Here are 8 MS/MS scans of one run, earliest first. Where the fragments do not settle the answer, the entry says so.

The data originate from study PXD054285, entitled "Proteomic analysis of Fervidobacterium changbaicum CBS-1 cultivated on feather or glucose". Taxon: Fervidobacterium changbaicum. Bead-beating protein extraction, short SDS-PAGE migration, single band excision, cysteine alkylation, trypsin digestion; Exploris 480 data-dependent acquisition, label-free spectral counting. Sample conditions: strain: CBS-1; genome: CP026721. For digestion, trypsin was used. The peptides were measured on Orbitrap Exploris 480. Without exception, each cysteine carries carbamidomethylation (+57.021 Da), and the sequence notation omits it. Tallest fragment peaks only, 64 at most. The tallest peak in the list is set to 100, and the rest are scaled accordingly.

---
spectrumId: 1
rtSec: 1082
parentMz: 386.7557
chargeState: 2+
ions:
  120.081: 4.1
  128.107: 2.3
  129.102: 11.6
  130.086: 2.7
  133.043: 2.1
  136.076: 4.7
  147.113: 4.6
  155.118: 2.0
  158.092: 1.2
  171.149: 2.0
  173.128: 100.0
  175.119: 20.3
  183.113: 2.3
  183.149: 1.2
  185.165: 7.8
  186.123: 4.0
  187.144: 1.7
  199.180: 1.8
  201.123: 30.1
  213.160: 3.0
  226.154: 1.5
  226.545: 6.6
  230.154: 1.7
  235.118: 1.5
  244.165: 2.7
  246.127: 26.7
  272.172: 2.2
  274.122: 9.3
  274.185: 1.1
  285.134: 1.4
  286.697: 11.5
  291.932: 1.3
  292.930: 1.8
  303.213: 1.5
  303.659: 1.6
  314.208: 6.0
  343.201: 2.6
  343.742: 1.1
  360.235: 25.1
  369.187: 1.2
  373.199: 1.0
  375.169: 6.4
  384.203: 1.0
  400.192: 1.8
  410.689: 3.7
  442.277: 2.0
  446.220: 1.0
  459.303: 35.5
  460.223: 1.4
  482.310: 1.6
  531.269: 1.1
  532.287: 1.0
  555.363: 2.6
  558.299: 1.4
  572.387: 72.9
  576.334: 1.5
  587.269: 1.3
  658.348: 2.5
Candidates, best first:
1) SILVGKR, moderate
Fragment ions:
y1	175.119
y2	303.213
y3	360.235
y4	459.303
y4++	230.154
y5	572.387
y5++	286.697
b2	201.123
b3	314.208
y1-NH3	158.092
y4-NH3	442.277
y5-NH3	555.363
b2-H2O	183.113
a2	173.128
int LV-CO	185.165
int GK	186.123
int LV	213.160

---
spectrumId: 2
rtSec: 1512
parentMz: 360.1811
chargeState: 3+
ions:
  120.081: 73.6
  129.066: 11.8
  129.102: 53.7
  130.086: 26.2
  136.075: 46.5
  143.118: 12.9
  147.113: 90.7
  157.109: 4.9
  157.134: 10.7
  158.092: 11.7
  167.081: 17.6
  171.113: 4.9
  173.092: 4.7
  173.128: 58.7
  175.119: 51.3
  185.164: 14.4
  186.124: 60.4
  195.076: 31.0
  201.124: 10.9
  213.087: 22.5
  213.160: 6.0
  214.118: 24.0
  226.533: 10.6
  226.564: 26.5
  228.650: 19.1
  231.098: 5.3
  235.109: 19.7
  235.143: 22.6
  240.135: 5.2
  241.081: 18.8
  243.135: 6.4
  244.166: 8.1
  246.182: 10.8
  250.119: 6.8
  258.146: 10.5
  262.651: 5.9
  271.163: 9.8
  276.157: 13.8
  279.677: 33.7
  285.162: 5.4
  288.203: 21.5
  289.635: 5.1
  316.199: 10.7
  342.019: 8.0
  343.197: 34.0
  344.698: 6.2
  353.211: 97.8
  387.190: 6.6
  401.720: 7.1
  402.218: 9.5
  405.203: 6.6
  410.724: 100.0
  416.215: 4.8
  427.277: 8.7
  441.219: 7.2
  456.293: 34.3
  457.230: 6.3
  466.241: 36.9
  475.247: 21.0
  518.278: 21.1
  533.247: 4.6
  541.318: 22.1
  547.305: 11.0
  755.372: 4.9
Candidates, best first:
1) EEDFNRLR, very strong
Fragment ions:
y1	175.119
y2	288.203
y4++	279.677
y5++	353.211
y6++	410.724
y7++	475.247
y1-H2O	157.109
y1-NH3	158.092
y3-NH3	427.277
y4-NH3	541.318
y4-NH3++	271.163
y5-NH3++	344.698
y6-H2O++	401.720
y7-H2O++	466.241
b2-H2O	241.081
a2	231.098
int DFNR	533.247
imm(F)	120.081

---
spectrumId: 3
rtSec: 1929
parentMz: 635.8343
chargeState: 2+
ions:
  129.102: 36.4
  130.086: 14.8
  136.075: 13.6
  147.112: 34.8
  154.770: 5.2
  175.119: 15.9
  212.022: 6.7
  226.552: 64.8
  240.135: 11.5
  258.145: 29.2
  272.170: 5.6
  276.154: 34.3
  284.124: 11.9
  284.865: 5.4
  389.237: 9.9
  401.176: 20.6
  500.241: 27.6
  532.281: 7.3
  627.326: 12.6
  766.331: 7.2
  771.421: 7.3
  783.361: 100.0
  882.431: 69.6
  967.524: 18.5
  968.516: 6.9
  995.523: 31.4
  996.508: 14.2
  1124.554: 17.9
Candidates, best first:
1) REDVPADVIEK, strong
Fragment ions:
y1	147.112
y2	276.154
y3	389.237
y7	771.421
b3	401.176
b4	500.241
b7	783.361
b8	882.431
b10	1124.554
y1-H2O	129.102
y1-NH3	130.086
y2-H2O	258.145
b7-NH3	766.331
p-NH3++	627.326
int PAD	284.124

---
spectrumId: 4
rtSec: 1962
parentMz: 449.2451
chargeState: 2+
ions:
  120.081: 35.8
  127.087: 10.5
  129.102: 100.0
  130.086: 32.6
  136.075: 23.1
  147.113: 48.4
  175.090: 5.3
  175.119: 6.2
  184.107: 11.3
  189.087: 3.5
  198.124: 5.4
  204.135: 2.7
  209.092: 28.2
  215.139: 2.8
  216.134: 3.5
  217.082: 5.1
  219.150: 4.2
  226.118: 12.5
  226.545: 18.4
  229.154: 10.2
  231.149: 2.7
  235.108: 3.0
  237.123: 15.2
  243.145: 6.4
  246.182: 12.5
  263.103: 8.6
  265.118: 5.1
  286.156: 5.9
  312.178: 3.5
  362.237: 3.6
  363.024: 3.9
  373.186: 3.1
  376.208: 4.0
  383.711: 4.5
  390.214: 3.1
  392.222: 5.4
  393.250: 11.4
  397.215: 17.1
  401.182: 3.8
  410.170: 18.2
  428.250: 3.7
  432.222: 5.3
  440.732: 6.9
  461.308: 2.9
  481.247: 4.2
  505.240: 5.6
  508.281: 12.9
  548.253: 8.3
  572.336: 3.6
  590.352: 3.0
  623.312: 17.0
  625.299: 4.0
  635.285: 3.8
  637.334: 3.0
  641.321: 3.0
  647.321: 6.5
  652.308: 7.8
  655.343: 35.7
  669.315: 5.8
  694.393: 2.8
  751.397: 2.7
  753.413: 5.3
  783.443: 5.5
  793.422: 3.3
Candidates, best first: none found

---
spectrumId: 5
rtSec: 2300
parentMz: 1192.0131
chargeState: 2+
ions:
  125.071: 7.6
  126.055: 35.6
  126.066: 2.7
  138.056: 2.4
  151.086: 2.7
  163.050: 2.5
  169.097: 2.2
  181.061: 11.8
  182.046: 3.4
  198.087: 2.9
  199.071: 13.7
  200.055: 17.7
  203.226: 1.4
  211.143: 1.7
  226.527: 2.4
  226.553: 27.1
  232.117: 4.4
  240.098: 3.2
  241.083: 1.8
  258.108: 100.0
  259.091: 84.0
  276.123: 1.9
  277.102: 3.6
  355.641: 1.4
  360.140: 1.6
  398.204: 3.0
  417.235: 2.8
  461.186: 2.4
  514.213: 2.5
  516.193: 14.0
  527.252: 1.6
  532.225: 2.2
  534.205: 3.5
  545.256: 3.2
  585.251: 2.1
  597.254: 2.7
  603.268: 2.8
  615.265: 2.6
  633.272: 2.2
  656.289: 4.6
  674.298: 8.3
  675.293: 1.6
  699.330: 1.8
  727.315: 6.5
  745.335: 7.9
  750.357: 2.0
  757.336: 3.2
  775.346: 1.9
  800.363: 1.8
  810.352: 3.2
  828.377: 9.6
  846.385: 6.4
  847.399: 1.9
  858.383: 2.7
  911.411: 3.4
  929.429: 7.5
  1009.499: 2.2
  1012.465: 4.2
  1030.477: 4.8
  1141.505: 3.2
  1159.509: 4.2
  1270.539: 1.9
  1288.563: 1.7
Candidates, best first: not identified

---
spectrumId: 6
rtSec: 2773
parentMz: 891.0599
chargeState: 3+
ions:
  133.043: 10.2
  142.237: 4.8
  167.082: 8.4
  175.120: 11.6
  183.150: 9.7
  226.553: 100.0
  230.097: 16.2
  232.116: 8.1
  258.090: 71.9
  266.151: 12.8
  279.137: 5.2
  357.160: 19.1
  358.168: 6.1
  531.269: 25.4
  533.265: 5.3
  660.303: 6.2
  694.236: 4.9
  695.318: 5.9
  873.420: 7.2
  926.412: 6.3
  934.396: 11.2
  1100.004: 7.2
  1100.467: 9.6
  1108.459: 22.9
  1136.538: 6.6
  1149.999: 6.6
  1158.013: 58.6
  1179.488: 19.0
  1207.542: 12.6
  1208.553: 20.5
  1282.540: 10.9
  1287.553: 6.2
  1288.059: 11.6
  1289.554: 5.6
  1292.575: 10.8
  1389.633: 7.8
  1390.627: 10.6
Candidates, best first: no reliable match

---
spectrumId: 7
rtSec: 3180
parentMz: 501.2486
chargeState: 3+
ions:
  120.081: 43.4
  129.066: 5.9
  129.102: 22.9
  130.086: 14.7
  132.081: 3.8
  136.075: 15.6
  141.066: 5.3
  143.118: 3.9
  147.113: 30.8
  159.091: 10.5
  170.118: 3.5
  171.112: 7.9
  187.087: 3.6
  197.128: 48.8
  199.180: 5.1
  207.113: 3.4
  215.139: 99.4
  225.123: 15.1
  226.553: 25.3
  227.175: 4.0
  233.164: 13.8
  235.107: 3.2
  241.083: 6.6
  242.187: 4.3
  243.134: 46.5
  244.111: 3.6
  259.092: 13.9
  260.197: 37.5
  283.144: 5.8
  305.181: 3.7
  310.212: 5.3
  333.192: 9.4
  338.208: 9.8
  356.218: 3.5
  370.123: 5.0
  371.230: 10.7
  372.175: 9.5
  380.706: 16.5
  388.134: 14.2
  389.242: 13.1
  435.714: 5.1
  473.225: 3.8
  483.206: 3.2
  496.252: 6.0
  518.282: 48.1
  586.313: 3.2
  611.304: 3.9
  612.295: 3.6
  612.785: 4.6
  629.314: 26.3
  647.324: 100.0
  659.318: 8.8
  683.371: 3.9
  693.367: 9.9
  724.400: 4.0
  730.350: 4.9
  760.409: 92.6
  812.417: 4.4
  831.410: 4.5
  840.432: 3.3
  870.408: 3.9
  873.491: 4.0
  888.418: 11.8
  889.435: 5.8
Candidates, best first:
1) FLQDWESYKASK, weak
Fragment ions:
y1	147.113
y3	305.181
y6	683.371
y7	812.417
y1-H2O	129.102
y1-NH3	130.086
y10-H2O++	612.295
y10-NH3++	612.785
a2	233.164
imm(F)	120.081
imm(Y)	136.075
imm(W)	159.091

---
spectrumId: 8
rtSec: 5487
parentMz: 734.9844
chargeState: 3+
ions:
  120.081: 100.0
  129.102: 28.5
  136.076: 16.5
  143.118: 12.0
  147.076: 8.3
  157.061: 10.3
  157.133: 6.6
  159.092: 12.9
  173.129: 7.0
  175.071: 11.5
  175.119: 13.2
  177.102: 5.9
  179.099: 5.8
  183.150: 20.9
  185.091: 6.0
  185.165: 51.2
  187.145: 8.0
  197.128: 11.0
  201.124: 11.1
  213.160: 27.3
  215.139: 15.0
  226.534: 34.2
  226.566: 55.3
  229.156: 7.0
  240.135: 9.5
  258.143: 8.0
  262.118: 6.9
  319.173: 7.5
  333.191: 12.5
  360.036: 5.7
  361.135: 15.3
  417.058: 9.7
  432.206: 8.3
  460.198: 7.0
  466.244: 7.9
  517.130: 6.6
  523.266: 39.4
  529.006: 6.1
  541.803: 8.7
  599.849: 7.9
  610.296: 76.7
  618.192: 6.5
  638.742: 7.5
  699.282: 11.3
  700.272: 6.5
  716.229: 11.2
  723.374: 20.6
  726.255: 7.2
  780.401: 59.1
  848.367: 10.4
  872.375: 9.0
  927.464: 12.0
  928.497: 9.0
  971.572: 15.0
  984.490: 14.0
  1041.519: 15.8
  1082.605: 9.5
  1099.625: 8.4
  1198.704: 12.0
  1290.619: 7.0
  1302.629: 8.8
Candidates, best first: unassigned